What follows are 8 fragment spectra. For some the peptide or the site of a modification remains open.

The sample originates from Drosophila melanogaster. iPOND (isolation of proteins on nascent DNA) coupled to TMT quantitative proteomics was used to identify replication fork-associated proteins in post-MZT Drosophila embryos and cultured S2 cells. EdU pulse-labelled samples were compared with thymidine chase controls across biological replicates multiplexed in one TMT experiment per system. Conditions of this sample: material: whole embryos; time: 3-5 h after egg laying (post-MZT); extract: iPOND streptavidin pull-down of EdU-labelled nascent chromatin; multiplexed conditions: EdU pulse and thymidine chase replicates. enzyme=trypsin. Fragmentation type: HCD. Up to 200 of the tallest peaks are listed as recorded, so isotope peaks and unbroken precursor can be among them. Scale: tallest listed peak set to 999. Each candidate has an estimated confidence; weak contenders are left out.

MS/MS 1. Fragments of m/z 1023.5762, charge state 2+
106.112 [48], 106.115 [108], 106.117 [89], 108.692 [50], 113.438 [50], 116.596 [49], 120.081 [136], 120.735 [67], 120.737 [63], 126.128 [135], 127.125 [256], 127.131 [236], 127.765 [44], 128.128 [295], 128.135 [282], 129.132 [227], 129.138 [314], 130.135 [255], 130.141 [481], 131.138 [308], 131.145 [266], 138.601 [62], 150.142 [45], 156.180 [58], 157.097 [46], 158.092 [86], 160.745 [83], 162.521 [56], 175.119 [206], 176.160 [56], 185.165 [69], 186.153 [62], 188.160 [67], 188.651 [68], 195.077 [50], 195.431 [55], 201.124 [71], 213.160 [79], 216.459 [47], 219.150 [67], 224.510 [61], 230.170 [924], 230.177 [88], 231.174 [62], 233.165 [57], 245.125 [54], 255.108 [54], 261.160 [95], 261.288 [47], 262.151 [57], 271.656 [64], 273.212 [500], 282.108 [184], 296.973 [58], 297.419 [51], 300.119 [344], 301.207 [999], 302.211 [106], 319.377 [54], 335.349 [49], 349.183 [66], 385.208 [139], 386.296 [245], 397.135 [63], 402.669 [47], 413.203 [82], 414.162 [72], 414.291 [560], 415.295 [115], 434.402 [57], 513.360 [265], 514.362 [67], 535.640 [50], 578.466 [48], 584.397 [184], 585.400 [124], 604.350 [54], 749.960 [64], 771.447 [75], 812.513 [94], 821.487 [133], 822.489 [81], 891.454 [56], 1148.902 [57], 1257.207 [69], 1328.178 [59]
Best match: (tmt)-AIVAIDNPSDIFVISSR
Match probability: 0.99
Other contenders: -
Precursor error: +0.9 ppm | Explained intensity: 77% | Cleavages seen: 9 of 16 | Order not shown by the fragments: I5-D6, N7-D10, I11-I14
Assigned peaks:
m/z 120.081: immonium F
m/z 126.128: reporter
m/z 127.125: reporter
m/z 127.131: reporter
m/z 128.128: reporter
m/z 128.135: reporter
m/z 129.132: reporter
m/z 129.138: reporter
m/z 130.135: reporter
m/z 130.141: reporter
m/z 131.138: reporter
m/z 131.145: reporter
m/z 158.092: y1-NH3
m/z 175.119: y1
m/z 185.165: int. IV-CO
m/z 201.124: int. IS
m/z 213.160: int. IV
m/z 230.170: tag ion
m/z 231.174: tag ion M+1
m/z 233.165: int. IF-CO
m/z 245.125: y2-NH3
m/z 261.160: int. IF
m/z 262.151: y2
m/z 273.212: a1
m/z 282.108: int. PSD-H2O
m/z 300.119: int. PSD
m/z 301.207: b1
m/z 302.211: b1 M+1
m/z 349.183: y3
m/z 386.296: a2
m/z 413.203: int. PSDI
m/z 414.162: int. DNPS
m/z 414.291: b2
m/z 415.295: b2 M+1
m/z 513.360: b3
m/z 514.362: b3 M+1
m/z 584.397: b4
m/z 585.400: b4 M+1
m/z 812.513: b6
m/z 821.487: y7
m/z 822.489: y7 M+1

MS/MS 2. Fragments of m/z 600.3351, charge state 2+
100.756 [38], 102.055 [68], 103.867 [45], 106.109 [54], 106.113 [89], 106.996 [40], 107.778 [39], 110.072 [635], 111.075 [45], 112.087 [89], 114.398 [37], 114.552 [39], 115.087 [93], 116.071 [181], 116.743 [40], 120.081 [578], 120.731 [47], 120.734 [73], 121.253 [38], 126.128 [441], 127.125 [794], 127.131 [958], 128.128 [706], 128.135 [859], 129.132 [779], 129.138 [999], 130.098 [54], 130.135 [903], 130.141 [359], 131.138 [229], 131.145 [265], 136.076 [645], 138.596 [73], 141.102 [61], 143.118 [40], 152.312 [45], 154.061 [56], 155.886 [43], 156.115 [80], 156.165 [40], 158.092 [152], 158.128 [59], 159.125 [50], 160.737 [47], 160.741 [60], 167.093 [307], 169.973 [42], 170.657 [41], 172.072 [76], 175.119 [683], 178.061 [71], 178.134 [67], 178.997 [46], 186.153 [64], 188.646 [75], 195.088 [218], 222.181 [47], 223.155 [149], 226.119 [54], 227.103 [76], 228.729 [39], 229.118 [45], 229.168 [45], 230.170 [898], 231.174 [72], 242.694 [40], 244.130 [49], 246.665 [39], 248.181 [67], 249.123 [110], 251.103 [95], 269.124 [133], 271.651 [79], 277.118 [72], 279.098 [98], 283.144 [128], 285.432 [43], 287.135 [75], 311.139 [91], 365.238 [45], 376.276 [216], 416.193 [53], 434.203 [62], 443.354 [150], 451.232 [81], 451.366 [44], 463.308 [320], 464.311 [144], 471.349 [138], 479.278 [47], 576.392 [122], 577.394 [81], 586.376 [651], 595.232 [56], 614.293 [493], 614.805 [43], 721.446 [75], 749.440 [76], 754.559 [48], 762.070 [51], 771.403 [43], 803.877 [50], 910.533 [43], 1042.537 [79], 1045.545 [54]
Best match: unidentified

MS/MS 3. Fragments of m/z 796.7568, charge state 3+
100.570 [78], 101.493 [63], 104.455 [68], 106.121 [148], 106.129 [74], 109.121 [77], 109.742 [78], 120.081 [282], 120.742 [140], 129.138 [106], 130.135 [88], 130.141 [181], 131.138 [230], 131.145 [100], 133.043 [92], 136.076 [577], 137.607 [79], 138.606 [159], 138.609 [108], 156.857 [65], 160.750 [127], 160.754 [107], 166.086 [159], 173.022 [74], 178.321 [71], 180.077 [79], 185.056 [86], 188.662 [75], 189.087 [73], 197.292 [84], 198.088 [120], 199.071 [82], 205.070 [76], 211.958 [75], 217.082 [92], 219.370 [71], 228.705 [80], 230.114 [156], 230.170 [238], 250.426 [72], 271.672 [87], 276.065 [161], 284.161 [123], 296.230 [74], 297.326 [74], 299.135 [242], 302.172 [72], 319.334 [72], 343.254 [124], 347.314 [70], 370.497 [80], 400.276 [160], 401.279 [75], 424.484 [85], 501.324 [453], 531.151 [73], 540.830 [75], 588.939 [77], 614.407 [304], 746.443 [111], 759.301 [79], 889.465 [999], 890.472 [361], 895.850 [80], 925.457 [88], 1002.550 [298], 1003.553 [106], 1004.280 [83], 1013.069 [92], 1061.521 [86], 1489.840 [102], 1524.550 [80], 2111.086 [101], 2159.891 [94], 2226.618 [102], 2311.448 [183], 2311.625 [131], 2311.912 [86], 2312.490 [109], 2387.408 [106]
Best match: (tmt)-LGTLC(cam)DLYDTLSITQSVIF
Match probability: 0.90
Other contenders: -
Precursor error: -0.5 ppm | Explained intensity: 48% | Cleavages seen: 7 of 18 | Order not shown by the fragments: C5-D6, Y8-I18
Assigned peaks:
m/z 120.081: immonium F
m/z 129.138: reporter
m/z 130.135: reporter
m/z 130.141: reporter
m/z 131.138: reporter
m/z 131.145: reporter
m/z 133.043: immonium C(cam)
m/z 136.076: immonium Y
m/z 166.086: y1
m/z 230.170: tag ion
m/z 284.161: int. TLS-H2O
m/z 302.172: int. TLS
m/z 343.254: b1
m/z 400.276: b2
m/z 401.279: b2 M+1
m/z 501.324: b3
m/z 614.407: b4
m/z 889.465: b6
m/z 890.472: b6 M+1
m/z 1002.550: b7
m/z 1003.553: b7 M+1

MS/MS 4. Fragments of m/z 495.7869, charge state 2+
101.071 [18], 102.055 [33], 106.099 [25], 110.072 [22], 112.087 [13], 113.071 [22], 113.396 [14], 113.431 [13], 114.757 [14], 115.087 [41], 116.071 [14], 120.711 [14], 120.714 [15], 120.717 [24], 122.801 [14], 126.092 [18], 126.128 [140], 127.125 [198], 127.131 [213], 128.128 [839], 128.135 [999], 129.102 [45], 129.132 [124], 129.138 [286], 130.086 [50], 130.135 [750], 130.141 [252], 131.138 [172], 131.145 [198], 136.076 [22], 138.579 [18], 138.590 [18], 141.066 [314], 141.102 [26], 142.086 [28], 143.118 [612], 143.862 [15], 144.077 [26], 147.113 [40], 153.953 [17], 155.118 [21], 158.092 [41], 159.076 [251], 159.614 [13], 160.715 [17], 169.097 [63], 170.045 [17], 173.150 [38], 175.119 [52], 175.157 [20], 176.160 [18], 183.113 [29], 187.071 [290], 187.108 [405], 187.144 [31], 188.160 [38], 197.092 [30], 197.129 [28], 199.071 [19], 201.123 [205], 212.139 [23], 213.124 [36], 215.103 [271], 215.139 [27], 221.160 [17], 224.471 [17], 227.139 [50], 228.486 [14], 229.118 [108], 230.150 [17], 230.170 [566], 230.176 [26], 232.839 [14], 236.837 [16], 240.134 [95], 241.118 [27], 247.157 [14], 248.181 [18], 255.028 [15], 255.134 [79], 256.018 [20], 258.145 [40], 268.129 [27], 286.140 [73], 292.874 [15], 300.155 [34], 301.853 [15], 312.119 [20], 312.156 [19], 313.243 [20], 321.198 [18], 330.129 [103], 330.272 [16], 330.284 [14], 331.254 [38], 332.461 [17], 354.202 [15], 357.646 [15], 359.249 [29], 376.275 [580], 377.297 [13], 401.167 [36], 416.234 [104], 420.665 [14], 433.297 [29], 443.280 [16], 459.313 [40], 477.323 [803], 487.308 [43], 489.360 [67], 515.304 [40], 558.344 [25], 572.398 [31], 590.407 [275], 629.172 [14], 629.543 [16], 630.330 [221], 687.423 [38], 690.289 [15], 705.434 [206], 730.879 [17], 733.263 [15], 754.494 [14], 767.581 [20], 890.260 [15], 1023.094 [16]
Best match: ADVDLTK(tmt)
Match probability: 0.98
Other contenders: -
Precursor error: -0.4 ppm | Explained intensity: 63% | Cleavages seen: 5 of 6 | Order not shown by the fragments: A1-D2
Assigned peaks:
m/z 126.128: reporter
m/z 127.125: reporter
m/z 127.131: reporter
m/z 128.128: reporter
m/z 128.135: reporter
m/z 129.132: reporter
m/z 129.138: reporter
m/z 130.135: reporter
m/z 130.141: reporter
m/z 131.138: reporter
m/z 131.145: reporter
m/z 159.076: a2
m/z 187.071: b2
m/z 230.170: tag ion
m/z 258.145: a3
m/z 268.129: b3-H2O
m/z 286.140: b3
m/z 330.129: int. DVD
m/z 359.249: y1-NH3
m/z 376.275: y1
m/z 401.167: b4
m/z 459.313: y2-H2O
m/z 477.323: y2
m/z 572.398: y3-H2O
m/z 590.407: y3
m/z 687.423: y4-H2O
m/z 705.434: y4

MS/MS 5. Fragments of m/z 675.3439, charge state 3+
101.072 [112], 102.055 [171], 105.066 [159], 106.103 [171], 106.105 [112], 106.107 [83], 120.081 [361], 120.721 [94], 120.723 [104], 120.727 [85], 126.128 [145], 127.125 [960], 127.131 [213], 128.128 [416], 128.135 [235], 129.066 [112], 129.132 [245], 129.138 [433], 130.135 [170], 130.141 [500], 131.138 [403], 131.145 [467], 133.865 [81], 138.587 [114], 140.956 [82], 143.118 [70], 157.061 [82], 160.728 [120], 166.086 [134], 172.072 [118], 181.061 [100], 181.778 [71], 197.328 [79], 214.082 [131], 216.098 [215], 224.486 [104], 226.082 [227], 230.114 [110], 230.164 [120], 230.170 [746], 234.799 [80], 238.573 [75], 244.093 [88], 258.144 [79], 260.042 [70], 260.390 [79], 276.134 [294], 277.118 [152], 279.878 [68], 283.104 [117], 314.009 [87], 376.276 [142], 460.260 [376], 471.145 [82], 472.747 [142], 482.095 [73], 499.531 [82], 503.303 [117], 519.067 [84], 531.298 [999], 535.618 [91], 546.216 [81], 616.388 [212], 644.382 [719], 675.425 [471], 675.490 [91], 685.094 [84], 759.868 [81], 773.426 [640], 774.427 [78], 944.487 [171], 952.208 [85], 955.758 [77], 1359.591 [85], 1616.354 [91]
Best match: (tmt)-TEALENGAAGGLSSGVSQF
Match probability: 0.90
Other contenders: -
Precursor error: +1.9 ppm | Explained intensity: 65% | Cleavages seen: 6 of 18 | Order not shown by the fragments: T1-E2, N6-G7, A8-Q18
Assigned peaks:
m/z 101.072: immonium Q
m/z 102.055: immonium E
m/z 120.081: immonium F
m/z 126.128: reporter
m/z 127.125: reporter
m/z 127.131: reporter
m/z 128.128: reporter
m/z 128.135: reporter
m/z 129.132: reporter
m/z 129.138: reporter
m/z 130.135: reporter
m/z 130.141: reporter
m/z 131.138: reporter
m/z 131.145: reporter
m/z 166.086: y1
m/z 230.170: tag ion
m/z 258.144: int. GLS
m/z 276.134: y2-H2O
m/z 277.118: y2-NH3
m/z 460.260: b2
m/z 503.303: a3
m/z 531.298: b3
m/z 616.388: a4
m/z 644.382: b4
m/z 773.426: b5
m/z 774.427: b5 M+1
m/z 944.487: b7

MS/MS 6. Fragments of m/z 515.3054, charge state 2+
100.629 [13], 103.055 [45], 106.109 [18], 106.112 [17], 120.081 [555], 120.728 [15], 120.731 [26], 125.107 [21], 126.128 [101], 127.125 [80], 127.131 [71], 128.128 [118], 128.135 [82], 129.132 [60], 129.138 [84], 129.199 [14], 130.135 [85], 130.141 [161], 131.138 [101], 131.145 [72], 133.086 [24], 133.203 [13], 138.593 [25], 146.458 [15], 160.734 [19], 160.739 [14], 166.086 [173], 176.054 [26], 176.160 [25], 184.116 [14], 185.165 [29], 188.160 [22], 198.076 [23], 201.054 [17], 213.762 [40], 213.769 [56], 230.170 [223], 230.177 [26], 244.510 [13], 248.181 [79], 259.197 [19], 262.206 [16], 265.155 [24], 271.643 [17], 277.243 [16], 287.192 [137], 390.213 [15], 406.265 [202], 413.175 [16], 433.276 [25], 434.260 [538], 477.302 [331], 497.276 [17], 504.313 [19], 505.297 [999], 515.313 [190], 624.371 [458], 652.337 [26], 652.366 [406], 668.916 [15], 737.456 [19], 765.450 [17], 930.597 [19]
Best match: (tmt)-GFAFIVF
Match probability: 0.90
Other contenders: -
Precursor error: +6.3 ppm | Explained intensity: 83% | Cleavages seen: 6 of 6 | Order not shown by the fragments: none
Assigned peaks:
m/z 120.081: immonium F
m/z 126.128: reporter
m/z 127.125: reporter
m/z 127.131: reporter
m/z 128.128: reporter
m/z 128.135: reporter
m/z 129.132: reporter
m/z 129.138: reporter
m/z 130.135: reporter
m/z 130.141: reporter
m/z 131.138: reporter
m/z 131.145: reporter
m/z 166.086: y1
m/z 230.170: tag ion
m/z 259.197: a1
m/z 265.155: y2
m/z 287.192: b1
m/z 406.265: a2
m/z 434.260: b2
m/z 477.302: a3
m/z 505.297: b3
m/z 624.371: a4
m/z 652.366: b4
m/z 737.456: a5
m/z 765.450: b5

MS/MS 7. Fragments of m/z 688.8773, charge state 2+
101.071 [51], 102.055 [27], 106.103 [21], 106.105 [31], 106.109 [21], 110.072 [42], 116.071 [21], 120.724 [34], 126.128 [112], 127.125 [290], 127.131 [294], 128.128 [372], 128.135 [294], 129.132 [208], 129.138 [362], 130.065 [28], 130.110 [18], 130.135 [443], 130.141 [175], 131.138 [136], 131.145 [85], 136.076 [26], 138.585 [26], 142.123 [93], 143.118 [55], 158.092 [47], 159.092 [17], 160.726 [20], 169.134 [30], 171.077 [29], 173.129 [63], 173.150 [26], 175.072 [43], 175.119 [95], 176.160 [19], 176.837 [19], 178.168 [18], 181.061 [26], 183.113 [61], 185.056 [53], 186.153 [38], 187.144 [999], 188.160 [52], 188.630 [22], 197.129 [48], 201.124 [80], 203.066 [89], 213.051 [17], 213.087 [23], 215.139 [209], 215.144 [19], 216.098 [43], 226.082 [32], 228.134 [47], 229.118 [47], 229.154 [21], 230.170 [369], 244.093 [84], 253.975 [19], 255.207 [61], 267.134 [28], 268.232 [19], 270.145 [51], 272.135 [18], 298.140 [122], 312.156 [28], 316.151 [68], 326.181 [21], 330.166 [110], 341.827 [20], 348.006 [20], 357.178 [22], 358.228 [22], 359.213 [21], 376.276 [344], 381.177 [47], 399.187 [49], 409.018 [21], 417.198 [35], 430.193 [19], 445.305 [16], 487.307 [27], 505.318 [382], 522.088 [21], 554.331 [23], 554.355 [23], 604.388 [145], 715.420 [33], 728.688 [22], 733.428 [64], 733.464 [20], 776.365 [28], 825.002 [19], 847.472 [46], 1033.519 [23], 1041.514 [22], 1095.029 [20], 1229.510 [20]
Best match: TIDSLNEVEK(tmt)
Match probability: 0.99
Other contenders: -
Precursor error: +0.2 ppm | Explained intensity: 80% | Cleavages seen: 8 of 9 | Order not shown by the fragments: T1-I2
Assigned peaks:
m/z 102.055: immonium E
m/z 126.128: reporter
m/z 127.125: reporter
m/z 127.131: reporter
m/z 128.128: reporter
m/z 128.135: reporter
m/z 129.132: reporter
m/z 129.138: reporter
m/z 130.135: reporter
m/z 130.141: reporter
m/z 131.138: reporter
m/z 131.145: reporter
m/z 173.129: int. SL-CO
m/z 175.072: int. DS-CO
m/z 183.113: int. SL-H2O
m/z 185.056: int. DS-H2O
m/z 187.144: a2
m/z 197.129: b2-H2O
m/z 201.124: int. SL
m/z 203.066: int. DS
m/z 215.139: b2
m/z 216.098: int. NE-CO
m/z 226.082: int. NE-H2O
m/z 228.134: int. LN
m/z 229.118: int. ID
m/z 230.170: tag ion
m/z 244.093: int. NE
m/z 298.140: int. IDS-H2O
m/z 312.156: b3-H2O
m/z 316.151: int. IDS
m/z 330.166: b3
m/z 357.178: int. LNE
m/z 376.276: y1
m/z 399.187: b4-H2O
m/z 417.198: b4
m/z 430.193: int. DSLN
m/z 487.307: y2-H2O
m/z 505.318: y2
m/z 604.388: y3
m/z 715.420: y4-H2O
m/z 733.428: y4
m/z 847.472: y5

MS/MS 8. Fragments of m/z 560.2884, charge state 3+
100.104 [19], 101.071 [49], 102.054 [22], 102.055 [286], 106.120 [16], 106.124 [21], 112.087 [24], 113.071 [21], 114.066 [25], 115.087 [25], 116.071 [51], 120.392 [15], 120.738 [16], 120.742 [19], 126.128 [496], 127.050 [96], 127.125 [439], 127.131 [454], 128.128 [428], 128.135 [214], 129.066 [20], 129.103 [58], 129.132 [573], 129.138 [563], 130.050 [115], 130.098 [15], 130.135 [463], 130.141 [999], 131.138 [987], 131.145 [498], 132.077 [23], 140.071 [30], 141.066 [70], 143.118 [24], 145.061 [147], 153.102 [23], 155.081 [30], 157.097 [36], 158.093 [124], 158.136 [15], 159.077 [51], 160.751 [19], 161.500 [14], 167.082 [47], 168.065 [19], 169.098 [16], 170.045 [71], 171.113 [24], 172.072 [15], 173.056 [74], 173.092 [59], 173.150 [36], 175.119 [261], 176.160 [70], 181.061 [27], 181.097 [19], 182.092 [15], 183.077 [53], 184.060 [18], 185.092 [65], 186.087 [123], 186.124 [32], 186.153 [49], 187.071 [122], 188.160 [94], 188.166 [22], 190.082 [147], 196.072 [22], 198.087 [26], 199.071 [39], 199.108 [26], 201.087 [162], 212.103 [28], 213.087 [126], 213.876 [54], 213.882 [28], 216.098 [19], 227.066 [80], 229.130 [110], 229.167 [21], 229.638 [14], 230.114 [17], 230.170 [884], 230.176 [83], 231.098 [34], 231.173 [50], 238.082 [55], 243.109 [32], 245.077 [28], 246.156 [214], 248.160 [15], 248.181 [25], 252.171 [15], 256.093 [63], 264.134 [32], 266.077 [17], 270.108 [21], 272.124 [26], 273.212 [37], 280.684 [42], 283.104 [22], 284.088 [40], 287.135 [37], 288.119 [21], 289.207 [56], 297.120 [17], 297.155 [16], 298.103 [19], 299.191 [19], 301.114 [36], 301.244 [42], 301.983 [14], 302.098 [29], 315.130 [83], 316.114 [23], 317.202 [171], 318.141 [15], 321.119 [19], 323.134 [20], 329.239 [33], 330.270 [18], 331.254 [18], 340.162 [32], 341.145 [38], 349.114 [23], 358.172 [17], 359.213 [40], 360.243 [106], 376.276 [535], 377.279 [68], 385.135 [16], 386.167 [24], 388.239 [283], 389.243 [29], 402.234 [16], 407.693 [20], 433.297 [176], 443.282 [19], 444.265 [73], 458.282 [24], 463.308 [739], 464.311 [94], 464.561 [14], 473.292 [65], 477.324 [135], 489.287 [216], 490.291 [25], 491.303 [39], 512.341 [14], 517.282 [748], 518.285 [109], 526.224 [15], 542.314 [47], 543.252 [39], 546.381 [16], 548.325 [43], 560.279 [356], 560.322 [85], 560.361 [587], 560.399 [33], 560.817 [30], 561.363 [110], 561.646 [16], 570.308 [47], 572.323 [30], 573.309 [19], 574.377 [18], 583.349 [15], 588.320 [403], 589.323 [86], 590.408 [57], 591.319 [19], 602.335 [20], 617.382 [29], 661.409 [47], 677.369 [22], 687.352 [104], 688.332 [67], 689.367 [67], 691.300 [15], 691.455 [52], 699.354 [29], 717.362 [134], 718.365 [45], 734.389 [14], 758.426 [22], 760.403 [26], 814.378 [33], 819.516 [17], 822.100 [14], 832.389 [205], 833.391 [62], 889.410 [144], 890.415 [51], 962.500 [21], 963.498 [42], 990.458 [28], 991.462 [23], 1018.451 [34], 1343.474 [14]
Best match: (tmt)-SAEAEN(deam)GETPSK(tmt)
Match probability: 0.99
Other contenders: -
Precursor error: -1.7 ppm | Explained intensity: 63% | Cleavages seen: 11 of 11 | Order not shown by the fragments: none
Assigned peaks:
m/z 102.055: immonium E
m/z 126.128: reporter
m/z 127.125: reporter
m/z 127.131: reporter
m/z 128.128: reporter
m/z 128.135: reporter
m/z 129.132: reporter
m/z 129.138: reporter
m/z 130.135: reporter
m/z 130.141: reporter
m/z 131.138: reporter
m/z 131.145: reporter
m/z 230.170: tag ion
m/z 231.173: tag ion M+1
m/z 270.108: int. GET-H2O
m/z 272.124: int. AEA
m/z 280.684: y3 2+
m/z 284.088: int. EN(deam)G-H2O
m/z 288.119: int. GET
m/z 289.207: a1
m/z 298.103: int. AEN(deam)-H2O
m/z 302.098: int. EN(deam)G
m/z 316.114: int. AEN(deam)
m/z 317.202: b1
m/z 360.243: a2
m/z 376.276: y1
m/z 377.279: y1 M+1
m/z 388.239: b2
m/z 389.243: b2 M+1
m/z 463.308: y2
m/z 464.311: y2 M+1
m/z 489.287: a3
m/z 490.291: a3 M+1
m/z 517.282: b3
m/z 518.285: b3 M+1
m/z 560.322: a4
m/z 570.308: b4-H2O
m/z 588.320: b4
m/z 589.323: b4 M+1
m/z 661.409: y4
m/z 689.367: a5
m/z 699.354: b5-H2O
m/z 717.362: b5
m/z 718.365: b5 M+1
m/z 814.378: b6-H2O
m/z 832.389: b6
m/z 833.391: b6 M+1
m/z 889.410: b7
m/z 890.415: b7 M+1
m/z 962.500: y7
m/z 990.458: a8
m/z 991.462: a8 M+1
m/z 1018.451: b8